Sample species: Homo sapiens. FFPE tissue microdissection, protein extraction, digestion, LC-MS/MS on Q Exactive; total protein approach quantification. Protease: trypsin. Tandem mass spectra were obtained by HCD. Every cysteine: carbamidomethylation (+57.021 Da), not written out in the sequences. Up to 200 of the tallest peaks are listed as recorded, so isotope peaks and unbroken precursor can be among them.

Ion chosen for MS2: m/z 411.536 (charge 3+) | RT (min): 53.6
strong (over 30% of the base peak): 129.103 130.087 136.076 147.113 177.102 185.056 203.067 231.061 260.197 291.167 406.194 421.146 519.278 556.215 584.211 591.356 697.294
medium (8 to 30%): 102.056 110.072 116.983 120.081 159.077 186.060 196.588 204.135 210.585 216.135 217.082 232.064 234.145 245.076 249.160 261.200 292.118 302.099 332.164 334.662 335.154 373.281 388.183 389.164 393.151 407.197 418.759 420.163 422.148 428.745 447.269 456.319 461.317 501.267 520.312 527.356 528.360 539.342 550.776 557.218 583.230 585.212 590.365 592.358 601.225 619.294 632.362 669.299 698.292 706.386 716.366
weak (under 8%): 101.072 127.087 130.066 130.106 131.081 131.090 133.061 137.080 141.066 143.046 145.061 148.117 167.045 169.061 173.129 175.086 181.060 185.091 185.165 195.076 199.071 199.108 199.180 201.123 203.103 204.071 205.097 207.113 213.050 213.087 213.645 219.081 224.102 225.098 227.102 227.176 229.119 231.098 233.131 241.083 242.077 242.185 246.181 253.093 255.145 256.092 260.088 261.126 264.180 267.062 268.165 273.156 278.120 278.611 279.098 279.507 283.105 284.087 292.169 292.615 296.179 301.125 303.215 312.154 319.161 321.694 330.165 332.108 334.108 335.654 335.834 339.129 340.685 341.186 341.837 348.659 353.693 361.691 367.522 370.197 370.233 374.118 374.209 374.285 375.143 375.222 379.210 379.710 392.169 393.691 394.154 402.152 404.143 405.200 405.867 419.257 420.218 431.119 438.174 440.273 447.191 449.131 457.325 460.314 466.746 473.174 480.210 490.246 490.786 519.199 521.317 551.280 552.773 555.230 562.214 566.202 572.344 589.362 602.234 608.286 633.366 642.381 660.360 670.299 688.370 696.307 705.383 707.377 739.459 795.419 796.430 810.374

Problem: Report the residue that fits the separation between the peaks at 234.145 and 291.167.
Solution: That is a gap of 57.022, so it matches glycine (G) (residue mass 57.021).

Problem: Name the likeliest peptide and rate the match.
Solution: QGDHYILN(+0.98)GSK
Confidence: 99%

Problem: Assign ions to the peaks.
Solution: 147.11 y_1 | 136.08 immonium Y | 406.19 y_4 | 584.21 b_5-NH3 | 129.10 y_1-H2O | 130.09 y_1-NH3 | 291.17 y_3 | 421.15 b_4-NH3 | 519.28 y_5 | 697.29 b_6-NH3 | 420.16 b_4-H2O | 110.07 immonium H | 585.21 b_5-NH3+i | 234.15 y_2 | 388.18 y_4-H2O | 632.36 y_6 | 583.23 b_5-H2O | 407.20 y_4+i | 292.12 b_5-H2O^2 | 698.29 b_6-NH3+i | 210.59 b_4-H2O^2 | 216.14 y_2-H2O | 422.15 b_4-NH3+i | 389.16 y_4-NH3 | 501.27 y_5-H2O | 201.12 int. LN(+0.98)-CO | 283.11 b_3-H2O | 101.07 a_1 | 229.12 int. LN(+0.98) | 137.08 immonium Y+i | 292.17 y_3+i | 148.12 y_1+i | 438.17 b_4 | 145.06 int. GS | 199.18 int. IL-CO | 348.66 b_6-H2O^2 | 466.75 y_8^2 | 131.09 y_1-NH3+i | 273.16 y_3-H2O | 795.42 y_7 | 130.11 y_1-H2O+i | 301.13 b_5^2 | 633.37 y_6+i | 696.31 b_6-H2O | 810.37 b_7-NH3 | 284.09 b_3-NH3 | 242.08 int. N(+0.98)GS-H2O | 169.06 b_2-NH3 | 227.18 int. IL | 225.10 int. DH-CO | 552.77 y_10^2 | 405.20 b_7-H2O^2 | 253.09 int. DH | 260.09 int. N(+0.98)GS